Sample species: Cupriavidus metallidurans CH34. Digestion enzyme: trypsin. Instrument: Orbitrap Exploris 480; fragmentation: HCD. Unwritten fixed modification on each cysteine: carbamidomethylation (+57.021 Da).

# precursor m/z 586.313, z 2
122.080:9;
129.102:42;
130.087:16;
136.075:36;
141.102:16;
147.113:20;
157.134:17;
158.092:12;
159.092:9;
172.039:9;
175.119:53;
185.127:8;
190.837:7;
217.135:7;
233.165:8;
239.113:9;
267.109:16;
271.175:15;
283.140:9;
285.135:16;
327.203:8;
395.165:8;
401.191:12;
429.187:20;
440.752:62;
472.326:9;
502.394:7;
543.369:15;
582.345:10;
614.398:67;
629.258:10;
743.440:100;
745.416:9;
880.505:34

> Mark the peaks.
int. AL-28 (157.134); y1-17 (158.092); y1 (175.119); int. AL (185.127); int. HE-28 (239.113); int. HE (267.109); y2-17 (271.175); int. FH (285.135); int. AALA (327.203); a4 (401.191); b4 (429.187); y8^2 (440.752); y4 (472.326); y5 (543.369); y6 (614.398); b6 (629.258); y7 (743.440); y8 (880.505)

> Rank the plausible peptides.
SGFHEAALALR
Estimated probability: 99%
Alternatives: none found